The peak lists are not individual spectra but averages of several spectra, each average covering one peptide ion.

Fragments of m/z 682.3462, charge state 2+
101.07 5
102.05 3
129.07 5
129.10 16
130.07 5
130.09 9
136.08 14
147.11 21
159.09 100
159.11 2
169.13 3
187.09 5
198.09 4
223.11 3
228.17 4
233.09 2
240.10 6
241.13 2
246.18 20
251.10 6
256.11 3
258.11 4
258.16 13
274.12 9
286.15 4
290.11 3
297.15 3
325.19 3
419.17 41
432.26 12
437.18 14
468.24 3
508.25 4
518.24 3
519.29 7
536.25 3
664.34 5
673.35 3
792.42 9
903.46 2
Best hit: QSVDQ(+14.02)PVQTGYK - 0.90
Molecular formula: C59H94N16O21
Monoisotopic mass: 1362.6779 Da
Matched intensity: 22%
Bond coverage: 3 of 11
Source protein: ATP synthase subunit alpha (atpA, P0ABB0)
Ion assignments:
101.07 5 a1
102.05 3 ?
129.07 5 ?
129.10 16 y1-H2O
130.07 5 ?
130.09 9 y1-NH3
136.08 14 immonium Y
147.11 21 y1
159.09 100 ?
159.11 2 ?
169.13 3 ?
187.09 5 ?
198.09 4 b2-H2O
223.11 3 ?
228.17 4 ?
233.09 2 ?
240.10 6 ?
241.13 2 ?
246.18 20 ?
251.10 6 ?
256.11 3 ?
258.11 4 ?
258.16 13 ?
274.12 9 ?
286.15 4 ?
290.11 3 ?
297.15 3 b3-H2O
325.19 3 ?
419.17 41 ?
432.26 12 ?
437.18 14 ?
468.24 3 y4
508.25 4 ?
518.24 3 ?
519.29 7 ?
536.25 3 ?
664.34 5 ?
673.35 3 p-H2O++
792.42 9 y7
903.46 2 ?

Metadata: The origin of the sample is Escherichia coli. Spectra were acquired by HCD fragmentation.